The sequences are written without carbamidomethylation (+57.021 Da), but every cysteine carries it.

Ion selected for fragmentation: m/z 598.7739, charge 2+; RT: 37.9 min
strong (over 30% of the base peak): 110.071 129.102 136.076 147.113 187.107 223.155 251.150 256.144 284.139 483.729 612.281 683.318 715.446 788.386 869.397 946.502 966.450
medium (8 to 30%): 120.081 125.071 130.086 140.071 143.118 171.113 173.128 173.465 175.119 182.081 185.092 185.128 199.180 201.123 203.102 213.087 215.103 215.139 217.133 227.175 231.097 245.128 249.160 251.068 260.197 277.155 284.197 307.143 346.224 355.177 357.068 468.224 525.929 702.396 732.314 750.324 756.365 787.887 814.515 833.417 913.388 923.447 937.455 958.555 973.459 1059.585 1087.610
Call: ETPWAGTFCK
Chance of being right: 0.99
Monoisotopic mass: 1195.5332 Da
Error: +0.0 ppm
Backbone bonds with an ion: 6 of 9
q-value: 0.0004
Precursor neutral mass: 1195.533 Da
Residues the ladder does not order: E1-T2, G6-F8
Fragment matches: y8^2 at 483.73, y6 at 683.32, y8 at 966.45, y5 at 612.28, y7 at 869.40, y1-18 at 129.10, y1 at 147.11, a2 at 203.10, F immonium at 120.08, b2 at 231.10, y1-17 at 130.09, b2-18 at 213.09, y2 at 307.14, int PWA at 355.18

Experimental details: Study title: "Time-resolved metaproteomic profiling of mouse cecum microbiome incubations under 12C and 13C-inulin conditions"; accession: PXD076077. Digestion protease: trypsin. MS2 spectra: HCD, acquired on Orbitrap Fusion.